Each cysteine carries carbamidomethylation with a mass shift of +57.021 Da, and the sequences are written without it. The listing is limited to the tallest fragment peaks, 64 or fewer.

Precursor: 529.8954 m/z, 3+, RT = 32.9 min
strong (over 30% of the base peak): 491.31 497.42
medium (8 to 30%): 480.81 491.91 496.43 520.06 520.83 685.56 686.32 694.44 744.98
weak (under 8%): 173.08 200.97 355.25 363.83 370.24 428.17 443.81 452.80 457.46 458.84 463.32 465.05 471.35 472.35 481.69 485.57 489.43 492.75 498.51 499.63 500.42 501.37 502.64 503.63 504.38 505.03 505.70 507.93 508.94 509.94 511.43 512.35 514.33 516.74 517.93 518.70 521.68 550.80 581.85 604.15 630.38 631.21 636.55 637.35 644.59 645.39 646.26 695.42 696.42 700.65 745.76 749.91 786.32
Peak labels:
precursor-H3PO4(3+)	497.42
y12-H2O(3+) or y12-NH3(3+)	491.31
y11-H2O(2+)	685.56
y12(2+)	744.98
y11(2+)	694.44
y11-H3PO4(2+)	645.39
y10(2+)	630.38
y7(2+)	428.17
y9-H3PO4(2+)	501.37
Best candidate: VTQCDEENGT(+79.97)VKK - 0.99
Modified residues: phosphorylation on T10; Explained intensity: 48%; Bonds covered: 4 of 12; Species: Mus musculus; Precursor neutral mass: 1586.664 Da

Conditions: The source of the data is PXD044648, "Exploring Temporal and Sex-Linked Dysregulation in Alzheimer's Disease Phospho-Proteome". Sample origin: Mus musculus. Sample details: material: hippocampus; time: 9 months of age; extract: TiO2-enriched phosphopeptides. Proteolysis was carried out with trypsin. Fragmentation: CID; instrument: LTQ Orbitrap Elite. The fragment scans are low resolution (about ±0.5 m/z).